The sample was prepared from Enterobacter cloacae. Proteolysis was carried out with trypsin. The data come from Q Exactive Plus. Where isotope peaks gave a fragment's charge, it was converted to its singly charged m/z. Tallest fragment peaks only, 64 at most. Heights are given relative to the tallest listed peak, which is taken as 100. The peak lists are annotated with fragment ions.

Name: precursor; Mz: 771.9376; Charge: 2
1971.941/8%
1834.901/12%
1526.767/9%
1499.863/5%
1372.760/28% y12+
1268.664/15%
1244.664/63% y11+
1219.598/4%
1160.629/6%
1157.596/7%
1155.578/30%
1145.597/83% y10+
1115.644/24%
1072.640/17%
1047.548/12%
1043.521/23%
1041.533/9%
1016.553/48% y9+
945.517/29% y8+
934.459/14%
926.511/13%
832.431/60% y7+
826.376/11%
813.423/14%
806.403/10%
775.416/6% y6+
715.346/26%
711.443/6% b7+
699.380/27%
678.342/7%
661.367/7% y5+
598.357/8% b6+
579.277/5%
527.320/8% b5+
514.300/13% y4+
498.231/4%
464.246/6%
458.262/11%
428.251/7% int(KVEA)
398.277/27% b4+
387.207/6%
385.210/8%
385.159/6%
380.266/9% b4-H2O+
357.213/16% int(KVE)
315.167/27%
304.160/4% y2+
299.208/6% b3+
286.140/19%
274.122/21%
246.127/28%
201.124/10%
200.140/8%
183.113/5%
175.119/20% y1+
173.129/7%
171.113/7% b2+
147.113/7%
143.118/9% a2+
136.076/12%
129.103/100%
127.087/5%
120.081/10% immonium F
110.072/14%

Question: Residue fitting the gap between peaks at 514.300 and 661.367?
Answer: A gap of 147.067 fits phenylalanine (F), residue mass 147.068.

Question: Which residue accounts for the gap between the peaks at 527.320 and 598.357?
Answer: That is a gap of 71.037, so it matches alanine (A) (residue mass 71.037).

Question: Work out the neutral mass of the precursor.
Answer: 1541.861 Da, where the mass equals 2 times (m/z − 1.00728).

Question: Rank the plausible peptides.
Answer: GIKVEALGNFPIER
Chance of being right: 99%

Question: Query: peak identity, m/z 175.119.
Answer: m/z 175.119 is assigned as y1+, that is, the last residue (R), charge 1+.

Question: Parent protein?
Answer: Succinate dehydrogenase iron-sulfur subunit (DM877_09615, A0A411IY15), residues 88 to 101 (not unique: other genes encoding it, 6).

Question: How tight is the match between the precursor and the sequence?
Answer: Compared with the calculated m/z (771.9356), the error amounts to +2.6 ppm.